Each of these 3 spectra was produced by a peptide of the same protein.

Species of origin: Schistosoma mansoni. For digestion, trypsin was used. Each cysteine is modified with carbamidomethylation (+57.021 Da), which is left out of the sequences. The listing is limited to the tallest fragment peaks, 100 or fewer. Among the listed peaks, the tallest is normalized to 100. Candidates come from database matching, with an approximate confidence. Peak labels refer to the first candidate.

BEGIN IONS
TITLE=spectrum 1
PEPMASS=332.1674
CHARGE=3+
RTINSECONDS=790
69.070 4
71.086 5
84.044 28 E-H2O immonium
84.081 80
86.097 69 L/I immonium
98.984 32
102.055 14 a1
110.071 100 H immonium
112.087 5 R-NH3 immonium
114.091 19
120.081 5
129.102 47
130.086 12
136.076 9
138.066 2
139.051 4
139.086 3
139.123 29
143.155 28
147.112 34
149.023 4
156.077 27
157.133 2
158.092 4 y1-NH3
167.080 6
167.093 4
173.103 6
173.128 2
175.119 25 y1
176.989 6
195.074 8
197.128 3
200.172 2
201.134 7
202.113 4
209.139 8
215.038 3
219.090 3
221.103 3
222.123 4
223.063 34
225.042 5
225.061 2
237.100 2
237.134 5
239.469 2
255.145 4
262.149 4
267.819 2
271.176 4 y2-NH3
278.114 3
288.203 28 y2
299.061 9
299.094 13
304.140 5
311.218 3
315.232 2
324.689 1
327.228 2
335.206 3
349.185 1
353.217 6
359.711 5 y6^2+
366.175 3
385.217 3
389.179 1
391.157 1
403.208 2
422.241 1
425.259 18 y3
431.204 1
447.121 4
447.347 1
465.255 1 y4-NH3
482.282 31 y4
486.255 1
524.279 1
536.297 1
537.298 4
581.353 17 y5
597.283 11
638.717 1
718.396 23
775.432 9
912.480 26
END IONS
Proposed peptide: EM[+15.9949]HVGHLR
Est. probability: 0.99

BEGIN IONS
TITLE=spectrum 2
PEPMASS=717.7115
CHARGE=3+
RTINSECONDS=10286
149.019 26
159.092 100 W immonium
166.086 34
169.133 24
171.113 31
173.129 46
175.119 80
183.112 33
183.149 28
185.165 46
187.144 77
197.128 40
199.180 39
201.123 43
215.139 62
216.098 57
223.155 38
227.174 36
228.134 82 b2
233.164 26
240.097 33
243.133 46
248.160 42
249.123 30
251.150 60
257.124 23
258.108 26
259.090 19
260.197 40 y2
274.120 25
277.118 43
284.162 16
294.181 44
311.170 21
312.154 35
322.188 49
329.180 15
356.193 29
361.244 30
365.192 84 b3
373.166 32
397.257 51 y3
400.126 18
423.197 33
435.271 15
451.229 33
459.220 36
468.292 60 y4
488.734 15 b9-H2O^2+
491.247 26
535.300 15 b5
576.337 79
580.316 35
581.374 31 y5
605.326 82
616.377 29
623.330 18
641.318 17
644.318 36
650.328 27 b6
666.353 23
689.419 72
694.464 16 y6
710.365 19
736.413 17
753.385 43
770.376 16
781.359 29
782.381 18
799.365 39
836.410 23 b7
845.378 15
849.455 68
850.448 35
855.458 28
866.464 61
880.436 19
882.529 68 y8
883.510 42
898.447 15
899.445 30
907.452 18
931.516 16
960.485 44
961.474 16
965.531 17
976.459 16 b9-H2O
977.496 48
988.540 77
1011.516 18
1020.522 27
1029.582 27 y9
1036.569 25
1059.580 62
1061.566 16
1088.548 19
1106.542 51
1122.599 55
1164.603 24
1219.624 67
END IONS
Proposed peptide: LNHLGDWGTQFGMLIAHLK
Est. probability: 0.99

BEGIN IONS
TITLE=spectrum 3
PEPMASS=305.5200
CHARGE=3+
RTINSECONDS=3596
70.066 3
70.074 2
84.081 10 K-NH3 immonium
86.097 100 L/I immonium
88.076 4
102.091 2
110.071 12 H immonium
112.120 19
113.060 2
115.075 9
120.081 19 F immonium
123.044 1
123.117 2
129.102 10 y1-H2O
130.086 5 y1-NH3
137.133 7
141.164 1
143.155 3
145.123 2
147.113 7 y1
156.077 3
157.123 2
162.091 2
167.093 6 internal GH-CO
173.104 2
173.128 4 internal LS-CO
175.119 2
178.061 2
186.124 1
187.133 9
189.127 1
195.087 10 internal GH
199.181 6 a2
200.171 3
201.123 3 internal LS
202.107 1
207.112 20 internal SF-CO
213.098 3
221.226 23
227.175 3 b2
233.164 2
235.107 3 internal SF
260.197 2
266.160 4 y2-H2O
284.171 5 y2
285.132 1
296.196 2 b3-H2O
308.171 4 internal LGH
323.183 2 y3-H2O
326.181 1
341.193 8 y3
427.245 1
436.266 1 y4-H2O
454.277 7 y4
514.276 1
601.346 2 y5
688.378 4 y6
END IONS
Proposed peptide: LLSFLGHK
Est. probability: 0.99

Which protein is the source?
arginine--tRNA ligase (A0A3Q0KM63).

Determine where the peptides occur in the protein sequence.
EMHVGHLR (9-16), LLSFLGHK (27-34), LNHLGDWGTQFGMLIAHLK (38-56).

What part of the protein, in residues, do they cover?
Coverage by residue: 35 of 462 (8%).